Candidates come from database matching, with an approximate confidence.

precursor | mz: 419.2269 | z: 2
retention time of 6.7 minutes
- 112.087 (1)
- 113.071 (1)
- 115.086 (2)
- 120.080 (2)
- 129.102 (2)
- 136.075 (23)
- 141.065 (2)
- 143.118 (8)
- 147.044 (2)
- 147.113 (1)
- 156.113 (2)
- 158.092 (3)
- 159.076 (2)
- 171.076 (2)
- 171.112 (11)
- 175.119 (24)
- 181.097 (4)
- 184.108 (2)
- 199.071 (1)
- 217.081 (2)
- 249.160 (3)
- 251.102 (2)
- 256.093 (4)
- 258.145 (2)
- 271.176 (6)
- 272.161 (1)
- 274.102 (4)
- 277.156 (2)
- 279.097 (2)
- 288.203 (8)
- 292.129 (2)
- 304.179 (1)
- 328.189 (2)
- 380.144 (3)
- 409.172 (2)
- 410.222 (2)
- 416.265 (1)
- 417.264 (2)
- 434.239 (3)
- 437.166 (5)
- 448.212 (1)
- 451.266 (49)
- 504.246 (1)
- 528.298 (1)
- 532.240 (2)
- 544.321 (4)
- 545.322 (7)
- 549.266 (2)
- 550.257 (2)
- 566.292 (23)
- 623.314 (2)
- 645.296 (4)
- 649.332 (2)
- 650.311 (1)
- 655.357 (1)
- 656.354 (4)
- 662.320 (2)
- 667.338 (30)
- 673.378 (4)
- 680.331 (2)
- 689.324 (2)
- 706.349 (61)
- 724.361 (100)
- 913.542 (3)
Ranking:
1. LGTDYIR (0.99)
Elemental formula: C37H60N10O12
Intensity explained: 85%
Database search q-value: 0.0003
Observed mass: 836.439 Da
Interpreted peaks:
724.361: y6
706.349: y6-18
451.266: y3
667.338: y5
175.119: y1
566.292: y4
136.075: imm Y
171.112: b2
143.118: a2
288.203: y2
271.176: y2-17
437.166: GTDY internal
256.093: GTD-18 internal
274.102: GTD internal
434.239: y3-17
158.092: y1-17
380.144: TDY internal
249.160: YI-28 internal
549.266: y4-17
277.156: YI internal
217.081: TD internal
279.097: DY internal
410.222: prec-18(2+)
159.076: GT internal
532.240: b5-18
649.332: y5-18
251.102: DY-28 internal
141.065: GT-18 internal
199.071: TD-18 internal
272.161: b3
650.311: y5-17
112.087: imm R-17

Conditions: Sample details: material: cells. Digestion enzyme: trypsin. The mass spectrometer used for acquisition was Orbitrap Fusion Lumos.